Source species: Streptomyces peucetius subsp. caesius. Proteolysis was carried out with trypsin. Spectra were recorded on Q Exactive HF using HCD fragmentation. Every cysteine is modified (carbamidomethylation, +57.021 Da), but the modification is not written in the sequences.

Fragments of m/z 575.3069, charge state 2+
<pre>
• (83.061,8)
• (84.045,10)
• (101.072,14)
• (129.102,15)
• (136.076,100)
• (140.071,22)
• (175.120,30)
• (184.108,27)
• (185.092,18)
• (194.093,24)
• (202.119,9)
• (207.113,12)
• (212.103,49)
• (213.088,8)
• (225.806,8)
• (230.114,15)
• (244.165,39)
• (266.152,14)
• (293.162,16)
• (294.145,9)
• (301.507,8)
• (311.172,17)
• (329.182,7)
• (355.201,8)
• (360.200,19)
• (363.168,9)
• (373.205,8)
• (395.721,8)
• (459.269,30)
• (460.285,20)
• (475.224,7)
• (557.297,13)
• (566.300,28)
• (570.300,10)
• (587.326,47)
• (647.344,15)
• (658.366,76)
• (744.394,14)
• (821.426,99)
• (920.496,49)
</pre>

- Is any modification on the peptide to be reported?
  No modifications to list.

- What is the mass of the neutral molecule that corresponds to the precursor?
  Take the m/z, subtract 1.00728, multiply what remains by 2, and you get 1148.599 Da.

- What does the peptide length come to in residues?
  Its length is 10 residues.

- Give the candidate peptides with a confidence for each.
  QTVYAQVNAR, probability 99%

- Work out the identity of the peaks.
  84.05	Q-NH3 immonium
101.07	a1+
136.08	Y immonium
175.12	y1+
202.12	a2+
212.10	b2-H2O+
213.09	b2-NH3+
230.11	b2+
311.17	b3-H2O+
329.18	b3+
360.20	y3+
363.17	YAQ internal
459.27	y4+
475.22	b4-NH3+
566.30	prec-H2O++
570.30	y5-NH3+
587.33	y5+
658.37	y6+
821.43	y7+
920.50	y8+

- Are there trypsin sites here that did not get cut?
  None.